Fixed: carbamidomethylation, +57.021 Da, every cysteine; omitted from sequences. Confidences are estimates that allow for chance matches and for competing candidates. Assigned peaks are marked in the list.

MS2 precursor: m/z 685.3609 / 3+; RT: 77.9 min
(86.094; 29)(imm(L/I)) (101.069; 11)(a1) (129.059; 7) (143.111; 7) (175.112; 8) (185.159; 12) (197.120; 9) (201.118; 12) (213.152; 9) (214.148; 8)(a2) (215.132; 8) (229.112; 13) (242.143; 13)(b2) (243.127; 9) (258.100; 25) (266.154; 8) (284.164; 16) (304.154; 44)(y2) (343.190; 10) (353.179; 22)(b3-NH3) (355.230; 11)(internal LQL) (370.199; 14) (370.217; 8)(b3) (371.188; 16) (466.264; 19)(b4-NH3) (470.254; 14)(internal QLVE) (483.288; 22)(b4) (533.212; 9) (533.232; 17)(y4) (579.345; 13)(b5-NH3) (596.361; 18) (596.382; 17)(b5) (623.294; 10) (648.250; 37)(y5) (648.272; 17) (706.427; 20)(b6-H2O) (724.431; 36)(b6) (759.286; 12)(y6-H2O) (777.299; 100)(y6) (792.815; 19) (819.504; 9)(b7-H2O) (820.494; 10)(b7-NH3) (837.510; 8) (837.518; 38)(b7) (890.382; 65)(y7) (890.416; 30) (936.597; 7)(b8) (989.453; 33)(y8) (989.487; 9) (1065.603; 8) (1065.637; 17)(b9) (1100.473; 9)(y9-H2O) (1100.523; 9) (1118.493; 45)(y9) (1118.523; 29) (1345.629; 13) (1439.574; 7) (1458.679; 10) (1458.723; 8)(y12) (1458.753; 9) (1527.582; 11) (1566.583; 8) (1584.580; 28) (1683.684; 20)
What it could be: {"QLQLIQLVEVLEDNDER": "very strong"}
Formula: C88H148N24O32
Intensity explained: 60%
Bonds covered: 13 of 16
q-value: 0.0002
Protein match: Transcription termination/antitermination protein NusA (nusA, A0ABD7CDZ3)
Protein positions: 52-68
Taxon: Helicobacter pylori
Precursor neutral mass: 2053.061 Da

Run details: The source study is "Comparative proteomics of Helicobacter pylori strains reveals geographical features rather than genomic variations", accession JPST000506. Conditions of this sample: organism: Helicobacter pylori. Proteins were cut into peptides with trypsin.